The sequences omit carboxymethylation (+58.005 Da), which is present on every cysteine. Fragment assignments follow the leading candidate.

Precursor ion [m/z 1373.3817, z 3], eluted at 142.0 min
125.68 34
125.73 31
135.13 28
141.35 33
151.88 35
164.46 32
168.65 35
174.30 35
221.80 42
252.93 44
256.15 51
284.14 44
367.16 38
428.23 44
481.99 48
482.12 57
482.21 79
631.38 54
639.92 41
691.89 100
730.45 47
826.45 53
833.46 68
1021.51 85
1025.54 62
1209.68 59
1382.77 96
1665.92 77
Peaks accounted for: [(691.89, "y13²⁺"), (1382.77, "y13"), (1021.51, "b20²⁺"), (1665.92, "y15"), (833.46, "y15²⁺"), (1025.54, "b11"), (1209.68, "b13"), (631.38, "y6"), (826.45, "b17²⁺"), (256.15, "int PW-CO"), (730.45, "y7"), (284.14, "int PW"), (428.23, "b5")]
Candidate: KGAGNPQASTLALQSNITQCLLGQPWPLNEAQVQASVVK 0.60
Precursor neutral mass: 4117.123 Da

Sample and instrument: Sampled organism(s): Homo sapiens. Experimental condition: material: immortalized podocytes, streptavidin pulldown; treatment: BioID bait Rac1; genotype: nucleotide-free mutant. Enzymatic digestion was performed using trypsin. The mass spectrometer used for acquisition was Orbitrap Fusion.